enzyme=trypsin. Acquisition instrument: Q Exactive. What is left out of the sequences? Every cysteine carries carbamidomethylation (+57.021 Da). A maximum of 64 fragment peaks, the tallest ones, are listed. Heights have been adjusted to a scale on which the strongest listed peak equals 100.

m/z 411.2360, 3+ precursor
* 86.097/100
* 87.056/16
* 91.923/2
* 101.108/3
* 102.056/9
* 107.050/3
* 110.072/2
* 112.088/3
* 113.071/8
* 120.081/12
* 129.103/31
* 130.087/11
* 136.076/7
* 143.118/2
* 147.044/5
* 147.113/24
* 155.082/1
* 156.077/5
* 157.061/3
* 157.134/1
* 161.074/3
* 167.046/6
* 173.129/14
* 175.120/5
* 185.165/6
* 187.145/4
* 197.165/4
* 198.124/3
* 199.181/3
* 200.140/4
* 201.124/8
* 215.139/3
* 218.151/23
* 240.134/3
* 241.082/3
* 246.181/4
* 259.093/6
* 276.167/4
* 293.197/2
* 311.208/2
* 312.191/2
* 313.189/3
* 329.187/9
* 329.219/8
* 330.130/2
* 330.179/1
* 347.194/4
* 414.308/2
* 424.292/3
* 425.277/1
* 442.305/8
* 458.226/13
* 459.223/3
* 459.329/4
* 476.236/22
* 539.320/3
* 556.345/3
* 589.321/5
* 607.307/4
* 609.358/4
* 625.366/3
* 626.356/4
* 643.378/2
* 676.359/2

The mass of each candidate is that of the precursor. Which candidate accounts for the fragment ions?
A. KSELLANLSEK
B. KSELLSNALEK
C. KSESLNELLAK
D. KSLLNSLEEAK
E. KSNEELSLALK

Best fit: D

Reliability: almost certain
Peak labels: 147.113 is y1 | 218.151 is y2 | 347.194 is y3 | 476.236 is y4 | 589.321 is y5 | 676.359 is y6 | 329.219 is b3 | 442.305 is b4 | 556.345 is b5 | 643.378 is b6 | 129.103 is y1-18 | 130.087 is y1-17 | 200.140 is y2-18 | 201.124 is y2-17 | 329.187 is y3-18 | 458.226 is y4-18 | 198.124 is b2-18 | 311.208 is b3-18 | 312.191 is b3-17 | 424.292 is b4-18 | 425.277 is b4-17 | 539.320 is b5-17 | 625.366 is b6-18 | 626.356 is b6-17 | 313.189 is b6-18^2 | 101.108 is a1 | 414.308 is a4 | 241.082 is internal-EE-18 | 259.093 is internal-EE | 330.130 is internal-EEA | 86.097 is imm(L/I) | 87.056 is imm(N) | 102.056 is imm(E)